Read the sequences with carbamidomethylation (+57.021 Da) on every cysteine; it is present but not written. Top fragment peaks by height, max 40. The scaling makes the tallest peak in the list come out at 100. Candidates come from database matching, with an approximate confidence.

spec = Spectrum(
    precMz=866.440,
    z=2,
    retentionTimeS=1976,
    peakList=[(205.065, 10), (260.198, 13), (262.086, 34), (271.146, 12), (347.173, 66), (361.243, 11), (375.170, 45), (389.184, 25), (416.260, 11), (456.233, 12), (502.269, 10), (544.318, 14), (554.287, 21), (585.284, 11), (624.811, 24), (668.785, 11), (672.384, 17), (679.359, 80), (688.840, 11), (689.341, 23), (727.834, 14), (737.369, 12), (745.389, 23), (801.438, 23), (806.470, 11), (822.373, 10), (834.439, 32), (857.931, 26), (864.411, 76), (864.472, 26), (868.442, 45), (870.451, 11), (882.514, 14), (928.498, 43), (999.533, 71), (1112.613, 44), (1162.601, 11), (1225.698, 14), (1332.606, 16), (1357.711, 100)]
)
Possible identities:
- M(+15.99)GGIPTNYHGEVVTIK [highly likely, 85%]
Monoisotopic mass: 1730.8662 Da
Intensity explained: 41%
Cleavages seen: 6 of 15
Protein: Succinate dehydrogenase [ubiquinone] flavoprotein subunit 1, mitochondrial (SDH1-1, O82663)
Position in protein: 399-414
Termini: one end was not made by the enzyme
Marked peaks: y(2) +IK 260.198 | y(3) +T 361.243 | y(8) 882.514 | y(12) 1357.711 | y(12)²⁺ 679.359 | b(2) +M(+15.99)G 205.065 | b(3) +G 262.086 | b(4) +I 375.170 | b(14)-H2O²⁺ 727.834 | a(4) 347.173 | precursor-CH4SO²⁺ 834.439 | precursor-NH3²⁺ 857.931

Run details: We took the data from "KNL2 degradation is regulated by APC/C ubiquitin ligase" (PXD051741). Sample from Arabidopsis thaliana. Sample details: extract: IgG bead affinity purification, in-gel tryptic digest. Digestion was done with trypsin. Run on maXis.